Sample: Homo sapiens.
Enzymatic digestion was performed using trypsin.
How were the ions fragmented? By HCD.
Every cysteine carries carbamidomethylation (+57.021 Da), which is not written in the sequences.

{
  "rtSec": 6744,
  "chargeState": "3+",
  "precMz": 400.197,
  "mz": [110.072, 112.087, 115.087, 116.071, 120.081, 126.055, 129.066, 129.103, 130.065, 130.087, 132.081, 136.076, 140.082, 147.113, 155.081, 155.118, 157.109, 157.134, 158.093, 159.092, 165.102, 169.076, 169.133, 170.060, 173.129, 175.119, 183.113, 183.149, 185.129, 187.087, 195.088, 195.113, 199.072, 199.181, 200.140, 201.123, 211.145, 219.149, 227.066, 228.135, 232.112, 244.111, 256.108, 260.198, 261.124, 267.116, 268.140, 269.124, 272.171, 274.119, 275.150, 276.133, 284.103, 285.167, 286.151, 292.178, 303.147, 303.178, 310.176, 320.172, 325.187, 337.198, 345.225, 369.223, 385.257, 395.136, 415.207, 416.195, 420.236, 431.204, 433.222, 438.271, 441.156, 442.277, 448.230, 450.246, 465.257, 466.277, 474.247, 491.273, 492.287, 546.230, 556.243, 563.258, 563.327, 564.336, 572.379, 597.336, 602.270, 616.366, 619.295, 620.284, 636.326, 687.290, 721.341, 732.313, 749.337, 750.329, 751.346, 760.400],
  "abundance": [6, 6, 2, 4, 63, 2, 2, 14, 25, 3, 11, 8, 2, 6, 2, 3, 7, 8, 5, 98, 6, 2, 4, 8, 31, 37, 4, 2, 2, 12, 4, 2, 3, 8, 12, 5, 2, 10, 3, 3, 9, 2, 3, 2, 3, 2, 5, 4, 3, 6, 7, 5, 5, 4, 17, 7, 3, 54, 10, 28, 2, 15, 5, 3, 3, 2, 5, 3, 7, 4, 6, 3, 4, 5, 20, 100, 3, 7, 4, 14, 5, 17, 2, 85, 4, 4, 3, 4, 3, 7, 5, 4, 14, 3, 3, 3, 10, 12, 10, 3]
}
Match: RYQDWFQR
Probability: 0.99
Modifications: none
Molecular formula: C55H75N17O14
Matched intensity: 61%
Cleavages seen: 6 of 7
Protein match: Integrator complex subunit 3 (INTS3, Q68E01)
Residues: 328-335
Organism: Homo sapiens
Annotation: R-NH3 immonium = 112.09, F immonium = 120.08, Y immonium = 136.08, y1-H2O+ = 157.11, y1-NH3+ = 158.09, W immonium = 159.09, y1+ = 175.12, int. FQ = 276.13, y2-H2O+ = 285.17, y2-NH3+ = 286.15, a2+ = 292.18, b2-NH3+ = 303.15, y2+ = 303.18, b2+ = 320.17, a3+ = 420.24, b3-NH3+ = 431.20, y3-NH3+ = 433.22, b3+ = 448.23, y3+ = 450.25, b4-NH3+ = 546.23, b4+ = 563.26, y4-NH3+ = 619.30, y4+ = 636.33, a5+ = 721.34, b5-NH3+ = 732.31, b5+ = 749.34, y5+ = 751.35